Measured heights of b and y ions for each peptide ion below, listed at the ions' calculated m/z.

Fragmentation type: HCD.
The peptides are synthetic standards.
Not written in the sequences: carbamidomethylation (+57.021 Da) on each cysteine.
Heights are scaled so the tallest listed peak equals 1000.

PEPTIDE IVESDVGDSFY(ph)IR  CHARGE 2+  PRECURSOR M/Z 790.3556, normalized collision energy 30
175.119 [150] (y1)
213.160 [500] (b2)
288.203 [40] (y2)
342.202 [140] (b3)
531.233 [30] (y3)
544.261 [120] (b5)
678.301 [90] (y4)
765.333 [420] (y5)
880.360 [190] (y6)
937.382 [1000] (y7)
1036.450 [320] (y8)
1151.477 [180] (y9)
1238.509 [350] (y10)
1367.552 [150] (y11)

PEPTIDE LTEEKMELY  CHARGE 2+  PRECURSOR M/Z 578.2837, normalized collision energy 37
182.081 [1000] (y1)
215.139 [460] (b2)
295.165 [200] (y2)
344.182 [60] (b3)
473.224 [140] (b4)
555.248 [30] (y4)
683.343 [190] (y5)
732.360 [300] (b6)
812.386 [110] (y6)
861.402 [400] (b7)
941.428 [70] (y7)
974.486 [30] (b8)
1042.476 [60] (y8)

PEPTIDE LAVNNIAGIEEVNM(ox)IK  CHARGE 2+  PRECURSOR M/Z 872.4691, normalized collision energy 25
147.113 [33] (y1)
185.128 [82] (b2)
260.197 [33] (y2)
284.197 [33] (b3)
398.240 [49] (b4)
496.260 [16] (y8++)
512.283 [148] (b5)
521.275 [115] (y4)
620.344 [49] (y5)
625.367 [213] (b6)
696.404 [98] (b7)
730.874 [66] (y13++)
749.386 [98] (y6)
753.425 [33] (b8)
780.409 [66] (y14++)
866.509 [82] (b9)
878.429 [328] (y7)
991.513 [98] (y8)
995.552 [16] (b10)
1048.534 [541] (y9)
1119.571 [1000] (y10)
1223.663 [16] (b12)
1232.656 [115] (y11)
1346.698 [66] (y12)
1460.741 [49] (y13)